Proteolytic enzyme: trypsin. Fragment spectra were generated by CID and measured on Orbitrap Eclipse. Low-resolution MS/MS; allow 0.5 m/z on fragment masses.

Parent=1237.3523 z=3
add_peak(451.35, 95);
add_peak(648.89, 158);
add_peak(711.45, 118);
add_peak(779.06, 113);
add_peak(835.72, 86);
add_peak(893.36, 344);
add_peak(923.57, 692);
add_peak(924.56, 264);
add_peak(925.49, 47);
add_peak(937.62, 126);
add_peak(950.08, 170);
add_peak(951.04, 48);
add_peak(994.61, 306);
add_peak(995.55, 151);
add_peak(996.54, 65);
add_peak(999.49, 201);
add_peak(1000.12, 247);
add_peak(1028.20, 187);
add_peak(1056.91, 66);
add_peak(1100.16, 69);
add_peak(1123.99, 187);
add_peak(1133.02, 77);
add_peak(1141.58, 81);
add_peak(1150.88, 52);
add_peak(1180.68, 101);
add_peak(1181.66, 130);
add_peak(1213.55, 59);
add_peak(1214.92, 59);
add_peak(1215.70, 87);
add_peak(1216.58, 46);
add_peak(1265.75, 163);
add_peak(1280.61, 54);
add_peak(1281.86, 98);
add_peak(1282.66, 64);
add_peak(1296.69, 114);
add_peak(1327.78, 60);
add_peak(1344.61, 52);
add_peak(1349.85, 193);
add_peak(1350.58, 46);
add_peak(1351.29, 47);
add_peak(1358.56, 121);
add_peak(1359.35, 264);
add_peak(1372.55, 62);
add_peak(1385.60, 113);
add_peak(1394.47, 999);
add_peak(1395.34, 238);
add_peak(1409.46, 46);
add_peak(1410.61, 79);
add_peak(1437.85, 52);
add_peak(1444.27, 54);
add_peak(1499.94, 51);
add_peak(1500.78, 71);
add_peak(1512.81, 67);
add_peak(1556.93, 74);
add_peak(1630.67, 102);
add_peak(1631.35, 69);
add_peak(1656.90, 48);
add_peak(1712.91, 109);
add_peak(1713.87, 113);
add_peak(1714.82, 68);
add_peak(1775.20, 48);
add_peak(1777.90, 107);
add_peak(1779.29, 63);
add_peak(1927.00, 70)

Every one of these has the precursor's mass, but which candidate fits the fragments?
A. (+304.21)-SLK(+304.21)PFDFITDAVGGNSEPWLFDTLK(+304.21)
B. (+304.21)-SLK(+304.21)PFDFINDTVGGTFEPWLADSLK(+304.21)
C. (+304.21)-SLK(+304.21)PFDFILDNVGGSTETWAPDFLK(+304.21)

Candidate C. Count of matched b and y ions: 10 for A, 12 for B and 29 for C.

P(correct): 0.99
Fragment assignments:
* 451.35 = y(1)
* 648.89 = b(6)^2
* 711.45 = y(3)
* 779.06 = b(8)^2
* 835.72 = b(9)^2
* 893.36 = b(10)^2
* 923.57 = y(5)
* 924.56 = y(5)+i
* 937.62 = b(3)
* 950.08 = b(11)^2
* 994.61 = y(6)
* 995.55 = y(6)+i
* 999.49 = b(12)^2
* 1028.20 = b(13)^2
* 1100.16 = b(15)^2
* 1141.58 = b(16)-H2O^2
* 1150.88 = b(16)^2
* 1180.68 = y(7)
* 1181.66 = b(5)
* 1265.75 = b(18)^2
* 1281.86 = y(8)
* 1296.69 = b(6)
* 1349.85 = b(19)-H2O^2
* 1358.56 = b(19)^2
* 1394.47 = b(20)^2
* 1410.61 = y(9)
* 1500.78 = b(22)^2
* 1556.93 = b(8)
* 1630.67 = b(24)^2
* 1712.91 = y(13)
* 1713.87 = y(13)+i